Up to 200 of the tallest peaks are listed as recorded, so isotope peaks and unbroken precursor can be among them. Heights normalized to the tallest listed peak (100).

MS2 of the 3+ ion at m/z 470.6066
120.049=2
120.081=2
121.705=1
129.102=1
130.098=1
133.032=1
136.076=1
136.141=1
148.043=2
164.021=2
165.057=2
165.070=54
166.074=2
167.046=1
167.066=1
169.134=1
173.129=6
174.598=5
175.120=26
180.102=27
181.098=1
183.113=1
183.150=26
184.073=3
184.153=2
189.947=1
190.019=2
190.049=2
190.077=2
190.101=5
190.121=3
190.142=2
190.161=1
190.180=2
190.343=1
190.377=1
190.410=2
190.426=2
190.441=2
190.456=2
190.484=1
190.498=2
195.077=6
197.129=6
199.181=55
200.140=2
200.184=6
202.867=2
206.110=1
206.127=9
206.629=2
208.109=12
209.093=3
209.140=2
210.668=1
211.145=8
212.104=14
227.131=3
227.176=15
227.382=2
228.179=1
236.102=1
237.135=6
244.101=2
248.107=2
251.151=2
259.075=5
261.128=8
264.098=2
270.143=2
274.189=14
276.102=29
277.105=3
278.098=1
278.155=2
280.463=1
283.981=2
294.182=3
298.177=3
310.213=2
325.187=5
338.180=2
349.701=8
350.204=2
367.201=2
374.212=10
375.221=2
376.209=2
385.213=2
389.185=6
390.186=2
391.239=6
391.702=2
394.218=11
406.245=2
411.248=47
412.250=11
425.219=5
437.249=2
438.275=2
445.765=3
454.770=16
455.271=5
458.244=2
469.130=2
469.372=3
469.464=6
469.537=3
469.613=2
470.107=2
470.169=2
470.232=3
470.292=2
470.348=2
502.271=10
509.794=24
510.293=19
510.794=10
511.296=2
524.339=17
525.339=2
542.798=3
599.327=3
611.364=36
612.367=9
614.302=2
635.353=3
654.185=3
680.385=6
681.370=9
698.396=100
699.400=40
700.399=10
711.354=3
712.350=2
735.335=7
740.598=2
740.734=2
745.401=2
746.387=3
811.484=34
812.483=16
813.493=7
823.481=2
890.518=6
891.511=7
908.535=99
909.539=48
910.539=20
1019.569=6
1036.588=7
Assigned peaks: {"175.120": "y(1)", "274.189": "y(2)", "411.248": "y(3)", "206.127": "y(3)++", "611.364": "y(5)", "698.396": "y(6)", "349.701": "y(6)++", "811.484": "y(7)", "406.245": "y(7)++", "908.535": "y(8)", "454.770": "y(8)++", "1036.588": "y(9)", "227.176": "b(2)", "374.212": "b(3)", "502.271": "b(4)", "599.327": "b(5)", "394.218": "y(3)-NH3", "680.385": "y(6)-H2O", "681.370": "y(6)-NH3", "890.518": "y(8)-H2O", "891.511": "y(8)-NH3", "445.765": "y(8)-H2O++", "1019.569": "y(9)-NH3", "509.794": "y(9)-H2O++", "310.213": "b(3)-CH4SO", "438.275": "b(4)-CH4SO", "199.181": "a(2)", "183.150": "PL-CO internal", "209.140": "HV-CO internal", "211.145": "PL internal", "237.135": "HV internal", "248.107": "M[Oxidation]Q-CO internal", "251.151": "IH internal", "261.128": "LM[Oxidation] internal", "276.102": "M[Oxidation]Q internal", "298.177": "PLS internal", "385.213": "PLSS internal", "389.185": "LM[Oxidation]Q internal", "425.219": "SSIH internal", "437.249": "SIHV internal", "635.353": "PLSSIH internal", "184.153": "PL-CO internal iso1", "200.184": "a(2) iso1", "206.629": "y(3)++ iso1", "228.179": "b(2) iso1", "277.105": "M[Oxidation]Q internal iso1", "350.204": "y(6)++ iso1", "390.186": "LM[Oxidation]Q internal iso1", "412.250": "y(3) iso1", "455.271": "y(8)++ iso1", "510.293": "y(9)-H2O++ iso1", "510.794": "y(9)-H2O++ iso2", "511.296": "y(9)-H2O++ iso3", "612.367": "y(5) iso1", "699.400": "y(6) iso1", "700.399": "y(6) iso2", "812.483": "y(7) iso1", "813.493": "y(7) iso2", "909.539": "y(8) iso1", "910.539": "y(8) iso2"}
Possible peptides:
- LLM[Oxidation]QPLSSIHVR, high, 99%
Elemental formula: C62H108N18O17S; Intensity explained: 73%; Bond coverage: 9 of 11; Source protein: Telomere-associated protein RIF1 (RIF1, Q5UIP0); Location: 319-330; Precursor neutral mass: 1408.798 Da

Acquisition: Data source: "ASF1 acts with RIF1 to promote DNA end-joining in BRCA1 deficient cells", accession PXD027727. The sample derives from Homo sapiens. Recorded for this sample: strain: HEK293T; material: cells; genotype: SFB tag knock-in at endogenous RIF1 N-terminus; treatment: bait: SFB-RIF1; extract: chromatin fraction, tandem affinity purification. The digestion used trypsin. Instrument: Q Exactive HF; fragmentation: HCD.